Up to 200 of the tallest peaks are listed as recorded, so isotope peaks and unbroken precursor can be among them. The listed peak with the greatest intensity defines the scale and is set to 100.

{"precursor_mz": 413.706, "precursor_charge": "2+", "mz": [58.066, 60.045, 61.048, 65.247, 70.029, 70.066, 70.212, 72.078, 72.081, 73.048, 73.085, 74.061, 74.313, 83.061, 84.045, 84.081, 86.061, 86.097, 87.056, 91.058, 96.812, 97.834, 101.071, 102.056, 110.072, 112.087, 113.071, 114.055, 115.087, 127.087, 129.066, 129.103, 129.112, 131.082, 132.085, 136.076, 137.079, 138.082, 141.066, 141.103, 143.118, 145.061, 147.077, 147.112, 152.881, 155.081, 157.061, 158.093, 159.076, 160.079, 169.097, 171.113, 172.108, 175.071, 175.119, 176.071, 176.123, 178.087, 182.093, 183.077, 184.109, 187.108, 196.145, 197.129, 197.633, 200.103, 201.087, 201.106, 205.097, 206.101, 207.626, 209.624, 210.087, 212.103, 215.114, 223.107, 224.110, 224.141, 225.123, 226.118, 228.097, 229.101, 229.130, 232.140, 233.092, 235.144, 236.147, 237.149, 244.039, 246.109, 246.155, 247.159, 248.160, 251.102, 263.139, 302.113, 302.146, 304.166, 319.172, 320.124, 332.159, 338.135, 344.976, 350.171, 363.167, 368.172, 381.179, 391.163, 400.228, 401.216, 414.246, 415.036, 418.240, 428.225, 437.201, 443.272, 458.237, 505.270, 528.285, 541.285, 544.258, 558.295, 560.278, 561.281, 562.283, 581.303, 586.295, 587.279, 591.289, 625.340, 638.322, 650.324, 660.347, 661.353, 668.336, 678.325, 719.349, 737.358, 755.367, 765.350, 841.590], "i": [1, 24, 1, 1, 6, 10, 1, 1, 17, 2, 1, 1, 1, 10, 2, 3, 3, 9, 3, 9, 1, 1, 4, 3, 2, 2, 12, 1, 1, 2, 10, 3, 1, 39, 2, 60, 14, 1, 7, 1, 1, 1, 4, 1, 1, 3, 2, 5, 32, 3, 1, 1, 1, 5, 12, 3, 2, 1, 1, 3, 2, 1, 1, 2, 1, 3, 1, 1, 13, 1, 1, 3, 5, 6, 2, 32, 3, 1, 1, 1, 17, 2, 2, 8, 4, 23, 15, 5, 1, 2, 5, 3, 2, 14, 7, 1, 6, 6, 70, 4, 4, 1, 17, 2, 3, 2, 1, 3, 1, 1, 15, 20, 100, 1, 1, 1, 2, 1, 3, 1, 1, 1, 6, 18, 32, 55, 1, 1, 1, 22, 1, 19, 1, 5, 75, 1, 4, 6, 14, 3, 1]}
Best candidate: ASSYVSGR
Confidence in the match: 99%
Formula: C34H55N11O13
Intensity explained: 67%
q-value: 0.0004
Order taken from the database: none
Peak labels:
- S immonium, 60.05
- S immonium M+1, 61.05
- V immonium, 72.08
- V immonium M+1, 73.09
- R-NH3 immonium, 112.09
- R immonium, 129.11
- a(2), 131.08
- a(2) M+1, 132.09
- Y immonium, 136.08
- Y immonium M+1, 137.08
- Y immonium M+2, 138.08
- b(2)-H2O, 141.07
- int. SG, 145.06
- int. SS-CO, 147.08
- int. SS-H2O, 157.06
- y(1)-NH3, 158.09
- b(2), 159.08
- b(2) M+1, 160.08
- int. VS-H2O, 169.10
- int. SS, 175.07
- y(1), 175.12
- y(1) M+1, 176.12
- int. VS, 187.11
- y(4) 2+, 209.62
- y(2)-NH3, 215.11
- int. SY-CO, 223.11
- int. SY-CO M+1, 224.11
- b(3)-H2O, 228.10
- b(3)-H2O M+1, 229.10
- y(2), 232.14
- int. SY-H2O, 233.09
- int. YV-CO, 235.14
- b(3), 246.11
- int. SY, 251.10
- int. YV, 263.14
- y(3)-NH3, 302.15
- y(3), 319.17
- int. SSY-H2O, 320.12
- int. SYV-H2O, 332.16
- int. SSY, 338.14
- int. SYV, 350.17
- b(4)-H2O, 391.16
- y(4)-H2O, 400.23
- y(4)-NH3, 401.22
- y(4), 418.24
- int. SSYV, 437.20
- y(5), 581.30
- y(6)-H2O, 650.32
- y(6), 668.34
- y(7)-H2O, 737.36
- y(7), 755.37

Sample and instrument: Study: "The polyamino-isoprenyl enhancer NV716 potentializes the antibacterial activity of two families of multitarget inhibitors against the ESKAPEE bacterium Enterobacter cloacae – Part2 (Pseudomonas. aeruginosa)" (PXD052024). The sample was obtained from Pseudomonas aeruginosa BWHPSA046. Experimental condition: strain: PAO1; material: total cell lysate; extract: streptavidin enrichment of desthiobiotin-clicked proteins. Proteins were digested with trypsin. Data were collected on Q Exactive Plus. Where isotope peaks gave a fragment's charge, it was converted to its singly charged m/z.